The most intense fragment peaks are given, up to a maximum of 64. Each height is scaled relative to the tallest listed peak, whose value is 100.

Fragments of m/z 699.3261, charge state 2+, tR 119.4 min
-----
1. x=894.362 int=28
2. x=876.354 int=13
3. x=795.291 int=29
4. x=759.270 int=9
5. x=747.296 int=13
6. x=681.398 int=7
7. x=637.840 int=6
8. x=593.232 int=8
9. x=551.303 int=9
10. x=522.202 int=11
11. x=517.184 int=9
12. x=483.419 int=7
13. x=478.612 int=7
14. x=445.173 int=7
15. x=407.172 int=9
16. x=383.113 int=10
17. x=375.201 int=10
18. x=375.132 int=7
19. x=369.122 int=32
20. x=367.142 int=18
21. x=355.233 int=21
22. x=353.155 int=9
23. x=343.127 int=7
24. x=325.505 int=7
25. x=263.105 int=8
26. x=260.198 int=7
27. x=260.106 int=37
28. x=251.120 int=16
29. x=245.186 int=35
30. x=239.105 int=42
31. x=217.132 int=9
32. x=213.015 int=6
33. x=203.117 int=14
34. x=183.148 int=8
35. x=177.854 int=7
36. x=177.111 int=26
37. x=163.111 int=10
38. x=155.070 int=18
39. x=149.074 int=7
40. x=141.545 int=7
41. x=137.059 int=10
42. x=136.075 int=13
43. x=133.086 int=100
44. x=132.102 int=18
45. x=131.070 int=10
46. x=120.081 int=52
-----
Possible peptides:
* FMQDASDVMQLL	firm, 99%
PTMs: none | Elemental formula: C60H96N14O20S2 | Calculated mass: 1396.6367 Da | Matched intensity: 33% | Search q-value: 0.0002 | Source protein: Importin-5 (IPO5, O00410) | Protein's organism: Homo sapiens | Observed mass: 1396.638 Da | Termini: one end was not made by the enzyme | Order taken from the database: F1-Q3, S6-D7, M9-Q10
Fragment assignments:
-----
1. x=894.362 int=28 assignment=b8
2. x=876.354 int=13 assignment=b8-H2O
3. x=795.291 int=29 assignment=b7
4. x=759.270 int=9 assignment=n/a
5. x=747.296 int=13 assignment=n/a
6. x=681.398 int=7 assignment=n/a
7. x=637.840 int=6 assignment=n/a
8. x=593.232 int=8 assignment=b5
9. x=551.303 int=9 assignment=n/a
10. x=522.202 int=11 assignment=b4
11. x=517.184 int=9 assignment=n/a
12. x=483.419 int=7 assignment=n/a
13. x=478.612 int=7 assignment=n/a
14. x=445.173 int=7 assignment=n/a
15. x=407.172 int=9 assignment=b3
16. x=383.113 int=10 assignment=n/a
17. x=375.201 int=10 assignment=n/a
18. x=375.132 int=7 assignment=internal-MQD
19. x=369.122 int=32 assignment=n/a
20. x=367.142 int=18 assignment=n/a
21. x=355.233 int=21 assignment=y3-H2O
22. x=353.155 int=9 assignment=n/a
23. x=343.127 int=7 assignment=n/a
24. x=325.505 int=7 assignment=n/a
25. x=263.105 int=8 assignment=n/a
26. x=260.198 int=7 assignment=n/a
27. x=260.106 int=37 assignment=n/a
28. x=251.120 int=16 assignment=a2
29. x=245.186 int=35 assignment=y2
30. x=239.105 int=42 assignment=n/a
31. x=217.132 int=9 assignment=n/a
32. x=213.015 int=6 assignment=n/a
33. x=203.117 int=14 assignment=n/a
34. x=183.148 int=8 assignment=n/a
35. x=177.854 int=7 assignment=n/a
36. x=177.111 int=26 assignment=n/a
37. x=163.111 int=10 assignment=n/a
38. x=155.070 int=18 assignment=n/a
39. x=149.074 int=7 assignment=n/a
40. x=141.545 int=7 assignment=n/a
41. x=137.059 int=10 assignment=n/a
42. x=136.075 int=13 assignment=n/a
43. x=133.086 int=100 assignment=n/a
44. x=132.102 int=18 assignment=y1
45. x=131.070 int=10 assignment=n/a
46. x=120.081 int=52 assignment=immonium F
-----

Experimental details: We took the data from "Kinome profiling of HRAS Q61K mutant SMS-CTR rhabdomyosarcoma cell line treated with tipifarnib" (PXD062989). Species sampled: Homo sapiens. Sample conditions: strain: SMS-CTR; material: rhabdomyosarcoma cell line; genotype: HRAS Q61K mutant; extract: multiplexed kinase inhibitor bead enrichment. The digesting enzyme was trypsin. For these measurements the instrument was Q Exactive HF and fragmentation was done by HCD.